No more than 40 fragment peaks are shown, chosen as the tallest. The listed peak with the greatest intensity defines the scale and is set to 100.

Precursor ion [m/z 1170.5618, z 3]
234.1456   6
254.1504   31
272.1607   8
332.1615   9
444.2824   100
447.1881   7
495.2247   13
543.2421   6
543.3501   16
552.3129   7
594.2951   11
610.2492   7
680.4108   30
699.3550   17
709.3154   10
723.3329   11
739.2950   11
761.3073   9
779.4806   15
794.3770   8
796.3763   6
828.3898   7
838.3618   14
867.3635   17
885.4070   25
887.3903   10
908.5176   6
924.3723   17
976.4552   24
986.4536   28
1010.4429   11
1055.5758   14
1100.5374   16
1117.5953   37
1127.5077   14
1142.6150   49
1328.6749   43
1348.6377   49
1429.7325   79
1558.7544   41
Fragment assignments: 234.1456: y2+; 254.1504: b3-H2O+; 272.1607: b3+; 332.1615: internal PYA; 444.2824: y4+; 447.1881: internal DPYA; 495.2247: internal PYAY; 543.3501: y5+; 552.3129: b6-H2O+; 594.2951: internal PYAYV; 680.4108: y6+; 699.3550: b7+; 723.3329: internal PYAYVE; 779.4806: y7+; 796.3763: b8-H2O+; 908.5176: y8+; 1055.5758: y9+; 1142.6150: y10+; 1328.6749: y12+; 1348.6377: y24++; 1429.7325: y13+; 1558.7544: y14+
Leading candidate: GTLLGQEDPYAYVEATDQETGESFEVHVPLSK (prob. 0.90)
PTMs: none
Precursor mass error: +3.2 ppm
Share of listed intensity explained: 68%
Protein match: Rhoptry protein ROP2A (BN1205_030050, B9QMZ2)
Measured neutral mass: 3508.664 Da
Order not fixed by the main ion series: G1-L3, L4-E7, P9-Q18, G21-E22, P29-L30, S31-K32

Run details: The study's record names Homo sapiens and Toxoplasma gondii RH. Sample conditions: strain: RH AP2XII-1 mAID / AP2XI-2 mAID; material: infected human foreskin fibroblast cells; genotype: AP2XII-1 and AP2XI-2 conditional double knockdown (auxin-inducible degron); treatment: indole-3-acetic acid (AP2 depletion); time: 48 h; medium: DMEM with 10% fetal bovine serum. Enzyme used for proteolysis: trypsin. Spectrometer: Q Exactive HF.